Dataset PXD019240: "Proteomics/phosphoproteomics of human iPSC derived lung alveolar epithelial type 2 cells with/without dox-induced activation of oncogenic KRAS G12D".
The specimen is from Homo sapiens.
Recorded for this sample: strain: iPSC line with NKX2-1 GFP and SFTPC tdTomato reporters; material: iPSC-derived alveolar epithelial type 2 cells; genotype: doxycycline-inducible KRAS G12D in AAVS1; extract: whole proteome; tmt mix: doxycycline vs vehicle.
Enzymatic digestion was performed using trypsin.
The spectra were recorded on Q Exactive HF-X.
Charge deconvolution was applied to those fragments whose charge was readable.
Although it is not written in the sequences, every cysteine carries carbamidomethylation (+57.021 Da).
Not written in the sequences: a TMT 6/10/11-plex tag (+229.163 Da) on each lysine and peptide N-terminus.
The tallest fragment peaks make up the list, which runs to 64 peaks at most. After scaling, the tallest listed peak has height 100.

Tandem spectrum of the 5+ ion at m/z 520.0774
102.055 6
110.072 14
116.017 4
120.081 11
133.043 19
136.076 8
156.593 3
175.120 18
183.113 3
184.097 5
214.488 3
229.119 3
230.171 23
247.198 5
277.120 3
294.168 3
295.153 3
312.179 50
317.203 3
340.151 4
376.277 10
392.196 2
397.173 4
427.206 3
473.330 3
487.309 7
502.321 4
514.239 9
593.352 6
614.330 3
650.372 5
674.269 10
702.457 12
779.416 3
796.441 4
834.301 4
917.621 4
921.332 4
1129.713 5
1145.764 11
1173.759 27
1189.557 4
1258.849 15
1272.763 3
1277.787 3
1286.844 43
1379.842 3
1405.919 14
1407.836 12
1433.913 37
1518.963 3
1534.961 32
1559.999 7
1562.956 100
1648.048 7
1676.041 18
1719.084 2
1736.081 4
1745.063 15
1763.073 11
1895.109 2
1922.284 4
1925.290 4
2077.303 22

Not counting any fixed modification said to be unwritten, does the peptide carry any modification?
Negative.

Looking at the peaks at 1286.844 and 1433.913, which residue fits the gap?
The spacing of 147.069 matches phenylalanine (F), whose residue mass is 147.068.

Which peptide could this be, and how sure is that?
#1 KDNKIFEISCCSDHR (0.99)

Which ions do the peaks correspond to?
{"1562.956": "b7", "312.179": "y2", "1286.844": "b5", "1433.913": "b6", "1534.961": "a7", "1173.759": "b4", "230.171": "tag ion", "133.043": "imm. C(cam)", "175.120": "y1", "1676.041": "b8", "1745.063": "b9-H2O", "1258.849": "a5", "110.072": "imm. H", "1405.919": "a6", "702.457": "b2", "1763.073": "b9", "120.081": "imm. F", "1145.764": "a4", "674.269": "y5", "514.239": "y4", "1648.048": "a8", "102.055": "imm. E", "921.332": "y7", "834.301": "y6", "294.168": "y2-H2O", "156.593": "y2++", "295.153": "y2-NH3", "427.206": "y3", "277.120": "int. FE"}

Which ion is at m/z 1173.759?
At m/z 1173.759: b4, corresponding to the first 4 residues (KDNK), charge 1+.

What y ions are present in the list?
y1, y2, y3, y4, y5, y6 and y7.

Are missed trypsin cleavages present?
2: after K1 and K4.

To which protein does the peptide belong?
Sialate O-acetylesterase (SIAE, Q9HAT2), residues 434 to 448.